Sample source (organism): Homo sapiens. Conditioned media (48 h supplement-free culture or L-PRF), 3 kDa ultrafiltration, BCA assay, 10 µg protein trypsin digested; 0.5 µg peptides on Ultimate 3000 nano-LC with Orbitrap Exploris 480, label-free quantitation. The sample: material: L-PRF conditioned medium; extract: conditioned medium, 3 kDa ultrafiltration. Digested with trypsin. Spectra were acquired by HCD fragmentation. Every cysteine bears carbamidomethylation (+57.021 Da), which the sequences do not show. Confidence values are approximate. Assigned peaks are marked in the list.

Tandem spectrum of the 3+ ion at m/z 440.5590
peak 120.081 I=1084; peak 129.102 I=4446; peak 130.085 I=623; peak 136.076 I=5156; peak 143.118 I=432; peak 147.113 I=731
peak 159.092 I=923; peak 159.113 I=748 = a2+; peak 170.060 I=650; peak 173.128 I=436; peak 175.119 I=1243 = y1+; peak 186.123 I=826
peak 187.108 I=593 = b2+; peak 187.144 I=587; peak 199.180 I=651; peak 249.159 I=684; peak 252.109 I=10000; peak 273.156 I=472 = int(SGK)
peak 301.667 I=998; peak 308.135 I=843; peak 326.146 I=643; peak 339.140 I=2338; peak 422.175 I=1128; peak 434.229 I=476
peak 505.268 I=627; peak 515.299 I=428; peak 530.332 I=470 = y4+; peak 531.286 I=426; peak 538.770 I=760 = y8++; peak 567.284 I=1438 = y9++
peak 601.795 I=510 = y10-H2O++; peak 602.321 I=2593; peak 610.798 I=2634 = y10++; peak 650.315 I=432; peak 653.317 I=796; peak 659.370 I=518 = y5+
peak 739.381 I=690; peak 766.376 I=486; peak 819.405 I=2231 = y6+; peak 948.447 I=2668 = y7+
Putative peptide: VSGKECEEIIR
Confidence: 99%
Competing matches: nothing close
Mods: only the fixed ones
Molecular formula: C54H94N16O20S
Precursor mass error: +0.1 ppm
Explained intensity: 26%
Backbone bonds with an ion: 8 of 10
Taxon: Homo sapiens